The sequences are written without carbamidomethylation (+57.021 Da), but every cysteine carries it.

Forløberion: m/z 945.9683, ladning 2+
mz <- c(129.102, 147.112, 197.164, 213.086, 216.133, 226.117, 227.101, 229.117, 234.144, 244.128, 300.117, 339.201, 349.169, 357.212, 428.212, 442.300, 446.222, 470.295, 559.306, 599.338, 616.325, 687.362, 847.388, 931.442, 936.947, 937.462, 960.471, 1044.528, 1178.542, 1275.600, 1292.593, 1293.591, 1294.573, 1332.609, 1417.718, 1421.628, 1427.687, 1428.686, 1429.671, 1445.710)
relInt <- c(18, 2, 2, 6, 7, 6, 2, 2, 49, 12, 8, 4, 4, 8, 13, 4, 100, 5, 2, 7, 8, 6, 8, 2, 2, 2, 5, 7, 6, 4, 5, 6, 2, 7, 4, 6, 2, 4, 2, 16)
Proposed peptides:
#1 KDLLENSMLCAGIPDSK, 99%
Mods: only the fixed ones | Calculated monoisotopic mass: 1889.9227 Da | Precursor mass error: -0.3 ppm | Explained intensity: 98% | Bond coverage: 14 of 16 | Protein match: Kallikrein-7 (KLK7, P49862) | Species: Homo sapiens | Order not shown by the fragments: K1-D2, S7-M8
Annotated peaks:
- 446.222: y4
- 234.144: y2
- 129.102: y1-H2O
- 1445.710: b13
- 428.212: y4-H2O
- 244.128: b2
- 847.388: y8
- 300.117: internal-PDS
- 616.325: y6
- 357.212: b3
- 1332.609: b12
- 599.338: b5
- 1044.528: b9
- 216.133: a2
- 213.086: internal-PD
- 687.362: y7
- 1421.628: y13
- 226.117: b2-H2O
- 1178.542: y11
- 1293.591: y12 13C
- 1292.593: y12
- 960.471: y9
- 470.295: b4
- 349.169: y3
- 1428.686: b13-NH3
- 1275.600: b11
- 339.201: b3-H2O
- 1417.718: a13
- 442.300: a4
- 931.442: b8
- 147.112: y1
- 559.306: y5
- 937.462: precursor-NH3^2+
- 229.117: internal-DL
- 227.101: b2-NH3
- 1427.687: b13-H2O
- 936.947: precursor-H2O^2+

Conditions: Origin (species): Homo sapiens. Development of a multiplex selected reaction monitoring assay for 15 human tissue kallikreins using synthetic heavy-labeled peptides. Performance was tested on several mass spectrometers and on seminal plasma, sweat and cervico-vaginal fluid. The experiment used HCD for fragmentation.